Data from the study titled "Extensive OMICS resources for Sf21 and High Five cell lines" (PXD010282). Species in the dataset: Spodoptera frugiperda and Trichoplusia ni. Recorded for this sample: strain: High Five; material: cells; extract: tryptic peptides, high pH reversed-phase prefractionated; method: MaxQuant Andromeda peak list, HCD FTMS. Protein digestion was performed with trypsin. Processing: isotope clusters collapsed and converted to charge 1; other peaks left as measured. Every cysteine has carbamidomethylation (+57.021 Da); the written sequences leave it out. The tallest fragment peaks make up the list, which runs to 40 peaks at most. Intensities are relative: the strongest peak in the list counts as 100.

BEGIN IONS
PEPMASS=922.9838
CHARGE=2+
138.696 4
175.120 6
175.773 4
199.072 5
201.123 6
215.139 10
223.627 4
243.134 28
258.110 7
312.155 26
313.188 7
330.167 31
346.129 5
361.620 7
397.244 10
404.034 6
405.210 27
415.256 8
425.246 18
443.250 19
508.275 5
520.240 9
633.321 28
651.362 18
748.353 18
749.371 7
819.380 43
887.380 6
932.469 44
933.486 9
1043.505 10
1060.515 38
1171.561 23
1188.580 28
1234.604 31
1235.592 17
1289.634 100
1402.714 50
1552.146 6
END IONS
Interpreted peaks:
175.12  y1 +R
405.21  y3 +TE
520.24  y4 +D
633.32  y5 +I
748.35  y6 +D
819.38  y7 +A
932.47  y8 +L
1060.52  y9 +Q
1188.58  y10 +Q
1289.63  y11 +T
1402.71  y12 +L
243.13  b2 +LE
330.17  b3 +S
443.25  b4 +L
1043.51  y9-NH3
1171.56  y10-NH3
312.16  b3-H2O
425.25  b4-H2O
215.14  a2
415.26  a4
201.12  internal-SL
313.19  internal-QLA
Candidate: LESLLTQQLADIDTER 0.99
Chemical formula: C78H133N21O30
Theoretical neutral mass: 1843.9527 Da
Intensity explained: 79%
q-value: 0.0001
Taxon: Trichoplusia ni
Neutral mass: 1843.953 Da